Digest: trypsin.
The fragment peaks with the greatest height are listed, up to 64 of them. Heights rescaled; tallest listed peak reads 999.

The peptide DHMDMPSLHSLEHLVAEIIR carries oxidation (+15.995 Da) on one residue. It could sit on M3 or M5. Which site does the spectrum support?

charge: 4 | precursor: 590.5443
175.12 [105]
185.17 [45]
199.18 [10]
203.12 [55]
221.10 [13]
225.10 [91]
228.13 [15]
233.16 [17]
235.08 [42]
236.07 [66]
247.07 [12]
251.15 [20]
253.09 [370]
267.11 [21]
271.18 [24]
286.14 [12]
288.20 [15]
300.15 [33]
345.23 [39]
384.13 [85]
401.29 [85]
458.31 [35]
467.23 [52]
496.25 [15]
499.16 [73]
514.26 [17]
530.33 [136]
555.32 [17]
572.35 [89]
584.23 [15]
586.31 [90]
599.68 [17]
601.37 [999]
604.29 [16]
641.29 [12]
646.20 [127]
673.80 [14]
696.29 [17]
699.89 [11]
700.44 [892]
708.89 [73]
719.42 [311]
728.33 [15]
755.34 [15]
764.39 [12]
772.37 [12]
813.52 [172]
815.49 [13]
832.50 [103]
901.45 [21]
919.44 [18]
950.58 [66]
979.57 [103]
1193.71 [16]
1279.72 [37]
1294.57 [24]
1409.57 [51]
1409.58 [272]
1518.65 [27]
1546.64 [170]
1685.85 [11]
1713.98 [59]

Position of the modification: M5. Written out: DHMDM[+15.9949]PSLHSLEHLVAEIIR. It is M5, and not M3, that fits b3 at 384.13 and b4 at 499.16.

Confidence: confident
Fragment ions: 175.12 is y1, 288.20 is y2, 401.29 is y3, 530.33 is y4, 601.37 is y5, 700.44 is y6, 813.52 is y7, 950.58 is y8, 1713.98 is y15, 253.09 is b2, 384.13 is b3, 499.16 is b4, 646.20 is b5, 584.23 is b10^2, 1409.58 is b12, 1546.64 is b13, 271.18 is y2-NH3, 699.89 is y12-H2O^2, 235.08 is b2-H2O, 696.29 is b12-H2O^2, 225.10 is a2, 1518.65 is a13, 247.07 is int MD, 251.15 is int LH, 267.11 is int EH, 300.15 is int VAE, 467.23 is int HSLE
Probable second peptide in the scan: INTANFQFLFNLGLR (3+), giving 228.13 is b2, 345.23 is y3, 458.31 is y4, 514.26 is b5, 572.35 is y5, 719.42 is y6, 832.50 is y7, 979.57 is y8